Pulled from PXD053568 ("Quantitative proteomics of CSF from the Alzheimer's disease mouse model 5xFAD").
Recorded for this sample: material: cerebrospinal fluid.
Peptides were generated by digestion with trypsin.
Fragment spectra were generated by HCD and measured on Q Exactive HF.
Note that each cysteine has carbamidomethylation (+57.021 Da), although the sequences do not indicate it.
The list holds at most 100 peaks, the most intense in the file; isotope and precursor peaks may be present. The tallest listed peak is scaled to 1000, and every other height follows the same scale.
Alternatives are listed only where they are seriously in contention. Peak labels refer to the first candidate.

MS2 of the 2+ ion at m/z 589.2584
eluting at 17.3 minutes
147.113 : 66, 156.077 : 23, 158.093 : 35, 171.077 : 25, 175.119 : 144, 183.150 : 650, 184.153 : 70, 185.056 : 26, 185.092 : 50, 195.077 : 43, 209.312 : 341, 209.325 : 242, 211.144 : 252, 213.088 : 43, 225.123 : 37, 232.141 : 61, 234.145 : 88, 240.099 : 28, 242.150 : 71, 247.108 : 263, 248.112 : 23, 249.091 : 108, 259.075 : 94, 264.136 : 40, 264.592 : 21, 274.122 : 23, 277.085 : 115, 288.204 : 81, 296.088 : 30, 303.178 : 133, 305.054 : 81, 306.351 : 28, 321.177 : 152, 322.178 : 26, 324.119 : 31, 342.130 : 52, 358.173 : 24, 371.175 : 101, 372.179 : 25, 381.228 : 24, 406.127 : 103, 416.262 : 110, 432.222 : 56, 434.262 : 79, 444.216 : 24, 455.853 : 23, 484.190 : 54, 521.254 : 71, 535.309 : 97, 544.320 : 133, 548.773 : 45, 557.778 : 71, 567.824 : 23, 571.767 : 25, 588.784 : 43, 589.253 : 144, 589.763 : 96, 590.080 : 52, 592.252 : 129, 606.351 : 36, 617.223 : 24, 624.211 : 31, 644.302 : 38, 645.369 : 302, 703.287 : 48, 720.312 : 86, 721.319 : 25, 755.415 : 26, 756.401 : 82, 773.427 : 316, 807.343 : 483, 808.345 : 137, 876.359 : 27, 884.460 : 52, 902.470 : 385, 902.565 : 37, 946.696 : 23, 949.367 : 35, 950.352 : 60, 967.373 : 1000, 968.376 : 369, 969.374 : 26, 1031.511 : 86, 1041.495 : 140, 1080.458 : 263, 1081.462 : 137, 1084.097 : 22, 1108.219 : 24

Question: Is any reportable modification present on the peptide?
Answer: Nope.

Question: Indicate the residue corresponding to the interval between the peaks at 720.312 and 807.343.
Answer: Observed 87.031, residue mass 87.032, matched to serine (S).

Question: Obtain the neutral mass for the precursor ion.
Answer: 1176.502 Da, the result of (m/z minus 1.00728) times 2.

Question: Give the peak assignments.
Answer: 158.093 (y1-NH3); 175.119 (y1); 183.150 (a2); 184.153 (a2 isotope); 211.144 (b2); 232.141 (y2); 274.122 (internal LC); 303.178 (y3); 371.175 (b3); 372.179 (b3 isotope); 432.222 (y4); 484.190 (y8^2); 592.252 (y5); 703.287 (y6-NH3); 720.312 (y6); 721.319 (y6 isotope); 807.343 (y7); 808.345 (y7 isotope); 949.367 (y8-H2O); 950.352 (y8-NH3); 967.373 (y8); 968.376 (y8 isotope); 969.374 (y8 2nd isotope); 1080.458 (y9); 1081.462 (y9 isotope)

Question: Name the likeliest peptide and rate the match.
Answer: {"PLCSQCEAGR": 0.99}

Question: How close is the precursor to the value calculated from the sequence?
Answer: The computed m/z is 589.2581; the error is therefore +0.6 ppm.

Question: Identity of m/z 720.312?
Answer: The signal at m/z 720.312 is annotated y6: the last 6 residues (QCEAGR), charge 1+.